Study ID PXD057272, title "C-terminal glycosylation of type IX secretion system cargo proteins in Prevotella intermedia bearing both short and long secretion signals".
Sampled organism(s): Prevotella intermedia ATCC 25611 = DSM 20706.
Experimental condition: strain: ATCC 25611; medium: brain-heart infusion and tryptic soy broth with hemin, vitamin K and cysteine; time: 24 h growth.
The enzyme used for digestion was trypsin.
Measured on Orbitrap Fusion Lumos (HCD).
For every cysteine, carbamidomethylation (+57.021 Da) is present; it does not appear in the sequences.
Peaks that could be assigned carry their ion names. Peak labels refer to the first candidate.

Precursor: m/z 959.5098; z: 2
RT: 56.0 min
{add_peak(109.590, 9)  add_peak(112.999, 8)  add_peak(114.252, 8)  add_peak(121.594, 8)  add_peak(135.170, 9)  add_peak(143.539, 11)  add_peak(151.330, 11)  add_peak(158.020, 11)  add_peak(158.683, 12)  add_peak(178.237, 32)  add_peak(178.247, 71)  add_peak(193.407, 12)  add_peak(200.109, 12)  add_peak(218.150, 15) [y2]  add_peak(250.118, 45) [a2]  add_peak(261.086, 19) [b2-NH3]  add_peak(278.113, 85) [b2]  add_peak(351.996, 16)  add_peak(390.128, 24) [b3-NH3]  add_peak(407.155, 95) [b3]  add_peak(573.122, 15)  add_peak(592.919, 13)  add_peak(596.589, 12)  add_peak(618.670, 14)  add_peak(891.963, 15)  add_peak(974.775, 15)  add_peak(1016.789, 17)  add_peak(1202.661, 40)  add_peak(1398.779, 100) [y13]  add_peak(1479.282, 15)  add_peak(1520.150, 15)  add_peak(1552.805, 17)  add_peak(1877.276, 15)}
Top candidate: NYELPLSLTDQIIAEAK - 60% / NYELPISLTDQIIAEAK - 25%
I/L variants: identical fragment masses.
Observed mass: 1917.005 Da